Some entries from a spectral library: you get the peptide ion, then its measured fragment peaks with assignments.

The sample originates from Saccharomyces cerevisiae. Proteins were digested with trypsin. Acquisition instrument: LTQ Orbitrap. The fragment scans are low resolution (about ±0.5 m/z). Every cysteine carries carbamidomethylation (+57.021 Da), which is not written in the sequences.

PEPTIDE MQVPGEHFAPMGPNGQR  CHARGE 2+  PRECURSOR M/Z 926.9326
748.17 | 100% y14^2+
856.48 | 52% y8
909.59 | 34%
910.60 | 30%
908.60 | 22% b8-18
997.55 | 21% b9
1494.71 | 16% y14
1074.63 | 15% y10
1211.68 | 13% y11
780.45 | 12%
857.58 | 12% y8 isotope
797.42 | 12% y15^2+
739.29 | 11%
1495.76 | 10% y14 isotope
998.53 | 10% b9 isotope
628.46 | 10% y6
798.15 | 9%
568.34 | 9%
911.44 | 9%
639.34 | 8%
907.36 | 7%
912.61 | 6%
779.26 | 6%
913.52 | 6%
906.21 | 6%
898.51 | 6% a8
681.53 | 6%
1075.69 | 5% y10 isotope
918.11 | 5% parent-18^2+
1212.80 | 5% y11 isotope
899.53 | 5%
904.71 | 5%
979.31 | 5%
813.49 | 4%
903.02 | 4%
881.92 | 4%
740.04 | 4%
606.55 | 4% y11^2+
611.49 | 4%
682.48 | 3%
890.76 | 3%
892.57 | 3%
903.81 | 3%
788.66 | 3%
759.48 | 3% y7
1225.65 | 3% b11
891.55 | 3%
571.55 | 3%
781.48 | 3%
699.41 | 3% y13^2+
882.89 | 3%
854.67 | 3%
839.46 | 3% y8-17
884.50 | 3%
640.45 | 3%
674.42 | 3%
980.70 | 2%
753.48 | 2%
1397.81 | 2% y13
359.33 | 2% b3
897.51 | 2%
629.60 | 2% y6 isotope
738.61 | 2%
880.90 | 2%
Confidence: near certain